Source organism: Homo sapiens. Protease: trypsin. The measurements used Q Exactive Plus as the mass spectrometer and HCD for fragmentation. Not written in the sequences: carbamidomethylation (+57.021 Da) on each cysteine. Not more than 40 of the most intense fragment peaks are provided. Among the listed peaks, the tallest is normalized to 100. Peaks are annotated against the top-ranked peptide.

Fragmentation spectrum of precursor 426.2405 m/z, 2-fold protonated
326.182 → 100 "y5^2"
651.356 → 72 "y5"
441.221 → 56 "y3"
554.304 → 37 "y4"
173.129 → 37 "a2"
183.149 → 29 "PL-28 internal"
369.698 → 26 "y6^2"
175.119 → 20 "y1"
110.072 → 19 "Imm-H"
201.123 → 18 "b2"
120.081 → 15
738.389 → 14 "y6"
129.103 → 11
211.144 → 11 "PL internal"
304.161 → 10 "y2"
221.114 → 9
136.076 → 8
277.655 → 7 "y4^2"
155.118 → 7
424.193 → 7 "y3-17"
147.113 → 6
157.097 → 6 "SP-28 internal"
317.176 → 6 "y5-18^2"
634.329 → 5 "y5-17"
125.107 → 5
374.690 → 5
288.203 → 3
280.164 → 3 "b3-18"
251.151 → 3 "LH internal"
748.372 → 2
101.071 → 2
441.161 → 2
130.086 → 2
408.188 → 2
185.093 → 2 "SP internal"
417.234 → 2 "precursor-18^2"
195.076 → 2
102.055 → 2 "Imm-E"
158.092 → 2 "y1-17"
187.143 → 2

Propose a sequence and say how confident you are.
1. LSPLHER [0.99]

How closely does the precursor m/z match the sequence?
The calculated m/z comes out at 426.2403, for an error of +0.4 ppm.